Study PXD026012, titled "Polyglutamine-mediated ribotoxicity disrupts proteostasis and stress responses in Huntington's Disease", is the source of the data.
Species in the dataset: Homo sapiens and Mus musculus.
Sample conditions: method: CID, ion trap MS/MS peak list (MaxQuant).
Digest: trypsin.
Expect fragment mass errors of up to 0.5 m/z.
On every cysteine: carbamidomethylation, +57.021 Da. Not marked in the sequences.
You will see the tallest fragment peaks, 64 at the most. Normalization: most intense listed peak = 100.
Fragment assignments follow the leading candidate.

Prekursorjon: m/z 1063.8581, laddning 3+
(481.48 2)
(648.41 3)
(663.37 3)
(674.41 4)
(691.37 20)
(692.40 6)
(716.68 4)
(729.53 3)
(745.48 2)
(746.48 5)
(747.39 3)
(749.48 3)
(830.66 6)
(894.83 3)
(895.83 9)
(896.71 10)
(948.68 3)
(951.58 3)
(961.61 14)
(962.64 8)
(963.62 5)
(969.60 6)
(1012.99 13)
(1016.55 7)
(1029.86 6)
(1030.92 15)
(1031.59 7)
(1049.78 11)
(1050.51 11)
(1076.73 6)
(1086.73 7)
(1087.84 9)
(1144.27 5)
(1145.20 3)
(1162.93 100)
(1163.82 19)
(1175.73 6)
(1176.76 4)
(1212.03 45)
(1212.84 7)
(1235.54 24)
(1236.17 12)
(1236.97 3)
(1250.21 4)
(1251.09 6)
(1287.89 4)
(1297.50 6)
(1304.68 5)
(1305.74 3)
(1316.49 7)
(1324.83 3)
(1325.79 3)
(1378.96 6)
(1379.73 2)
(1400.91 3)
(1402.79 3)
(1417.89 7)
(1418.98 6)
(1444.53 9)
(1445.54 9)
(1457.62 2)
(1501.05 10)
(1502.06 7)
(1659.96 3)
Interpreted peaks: 648.41: y5 | 749.48: y6 | 961.61: y8 | 481.48: y8^2 | 1076.73: y9 | 1175.73: y10 | 1304.68: y11 | 1417.89: y12 | 1087.84: y19^2 | 1250.21: y22^2 | 691.37: b5 | 1016.55: b8 | 1402.79: b12 | 674.41: b5-17 | 1212.03: b21-18^2 | 692.40: b5 isotope | 962.64: y8 isotope | 1176.76: y10 isotope | 1305.74: y11 isotope | 1418.98: y12 isotope
Peptide: [Carbamyl]-RDNYVPEVSALDQEIIEVDPDTKEMLK
Confidence: moderate
Measured neutral mass: 3188.552 Da